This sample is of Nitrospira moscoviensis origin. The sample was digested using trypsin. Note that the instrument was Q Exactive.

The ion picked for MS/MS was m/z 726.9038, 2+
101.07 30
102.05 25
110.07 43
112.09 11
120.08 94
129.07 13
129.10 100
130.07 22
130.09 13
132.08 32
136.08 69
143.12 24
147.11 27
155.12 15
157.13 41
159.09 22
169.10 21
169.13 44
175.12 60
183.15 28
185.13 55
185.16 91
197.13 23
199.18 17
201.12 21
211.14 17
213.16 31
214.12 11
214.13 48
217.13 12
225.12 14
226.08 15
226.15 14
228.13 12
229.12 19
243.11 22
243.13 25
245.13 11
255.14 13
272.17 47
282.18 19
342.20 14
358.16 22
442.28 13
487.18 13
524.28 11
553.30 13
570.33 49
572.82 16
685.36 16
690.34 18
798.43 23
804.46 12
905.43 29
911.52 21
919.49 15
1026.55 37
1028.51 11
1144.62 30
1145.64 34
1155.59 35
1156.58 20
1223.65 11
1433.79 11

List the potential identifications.
* LAIEDLLDQGLPR 99%

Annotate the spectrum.
y1 = 175.12 | b2 = 185.13 | y5 = 570.33 | y2 = 272.17 | a2 = 157.13 | y9 = 1026.55 | y10 = 1155.59 | imm Q = 101.07 | imm E = 102.05 | y7 = 798.43 | internal-IED = 358.16 | y8 = 911.52 | y6 = 685.36 | internal-DLL = 342.20 | y2-17 = 255.14 | y4 = 442.28 | y5-17 = 553.30 | b5-18 = 524.28 | imm R-17 = 112.09

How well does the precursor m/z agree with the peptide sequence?
With a calculated m/z of 726.9065, the error comes to -3.7 ppm.

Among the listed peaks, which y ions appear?
y1, y2, y4, y5, y6, y7, y8, y9 and y10.

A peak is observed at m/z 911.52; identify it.
m/z 911.52 = y8; the last 8 residues (LLDQGLPR), charge 1+.

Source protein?
Type I restriction enzyme endonuclease subunit (NITMOv2_1464, A0A0K2GA96), residues 1012 to 1024.